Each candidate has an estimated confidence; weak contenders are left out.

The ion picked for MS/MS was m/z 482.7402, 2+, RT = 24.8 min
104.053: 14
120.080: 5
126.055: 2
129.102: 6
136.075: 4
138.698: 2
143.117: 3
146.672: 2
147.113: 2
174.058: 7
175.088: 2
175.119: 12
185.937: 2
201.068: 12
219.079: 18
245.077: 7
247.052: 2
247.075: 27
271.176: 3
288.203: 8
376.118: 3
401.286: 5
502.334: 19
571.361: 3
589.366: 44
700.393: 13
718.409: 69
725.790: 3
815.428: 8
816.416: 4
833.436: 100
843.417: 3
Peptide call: MDESTLLR, firm, 99%
Modified residues: none; Chemical formula: C39H69N11O15S; Share of listed intensity explained: 86%; Cleavages seen: 7 of 7; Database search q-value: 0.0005; Protein: TraB domain-containing protein (TRABD, Q9H4I3); Residues: 117-124; Precursor neutral mass: 963.466 Da; Order not shown by the fragments: none
Fragment ions: 833.436 = y(7)+, 718.409 = y(6)+, 589.366 = y(5)+, 247.075 = b(2)+, 502.334 = y(4)+, 219.079 = a(2)+, 104.053 = imm(M), 700.393 = y(6)-H2O+, 175.119 = y(1)+, 288.203 = y(2)+, 815.428 = y(7)-H2O+, 245.077 = int(DE), 401.286 = y(3)+, 816.416 = y(7)-NH3+, 376.118 = b(3)+, 571.361 = y(5)-H2O+, 271.176 = y(2)-NH3+

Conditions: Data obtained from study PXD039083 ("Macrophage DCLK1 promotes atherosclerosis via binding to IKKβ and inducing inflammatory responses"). Source species: Homo sapiens. Sample details: strain: HEK293T; material: cell lysate immunoprecipitate; genotype: Flag-DCLK1 overexpression; extract: co-immunoprecipitation. Peptides were produced with trypsin as the protease. The instrument in this experiment was Q Exactive Plus; ions were fragmented by HCD.